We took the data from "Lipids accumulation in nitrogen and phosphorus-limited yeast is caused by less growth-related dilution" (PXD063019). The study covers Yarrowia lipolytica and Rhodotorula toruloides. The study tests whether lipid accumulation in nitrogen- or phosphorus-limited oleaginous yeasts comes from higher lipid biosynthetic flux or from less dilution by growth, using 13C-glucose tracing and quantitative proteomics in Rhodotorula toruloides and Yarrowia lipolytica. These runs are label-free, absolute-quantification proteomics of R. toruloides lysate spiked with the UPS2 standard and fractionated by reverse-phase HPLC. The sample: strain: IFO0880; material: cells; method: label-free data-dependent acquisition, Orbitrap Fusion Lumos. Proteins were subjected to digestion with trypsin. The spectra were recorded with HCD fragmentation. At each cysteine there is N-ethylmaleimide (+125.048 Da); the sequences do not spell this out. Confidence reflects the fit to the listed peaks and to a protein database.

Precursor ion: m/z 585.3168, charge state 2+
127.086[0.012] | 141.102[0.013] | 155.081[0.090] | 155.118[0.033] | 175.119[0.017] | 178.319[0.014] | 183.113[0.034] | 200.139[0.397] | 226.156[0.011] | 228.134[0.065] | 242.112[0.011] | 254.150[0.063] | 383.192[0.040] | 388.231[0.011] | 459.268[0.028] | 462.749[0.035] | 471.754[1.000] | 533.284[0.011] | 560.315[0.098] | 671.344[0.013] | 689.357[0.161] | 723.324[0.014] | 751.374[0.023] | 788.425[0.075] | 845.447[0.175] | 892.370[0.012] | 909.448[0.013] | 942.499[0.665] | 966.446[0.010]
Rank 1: NIPGVETANVR, 99%
Error: -0.8 ppm | Matched intensity: 94% | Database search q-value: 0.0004 | Measured neutral mass: 1168.619 Da
Peaks accounted for: y9^2+ = 471.754 | y9 = 942.499 | a2 = 200.139 | y8 = 845.447 | y6 = 689.357 | y5 = 560.315 | internal-PG = 155.081 | y7 = 788.425 | b2 = 228.134 | internal-PGV = 254.150 | internal-PGVE = 383.192 | y9-H2O^2+ = 462.749 | y4 = 459.268 | y1 = 175.119 | y6-H2O = 671.344 | internal-PG-CO = 127.086 | y3 = 388.231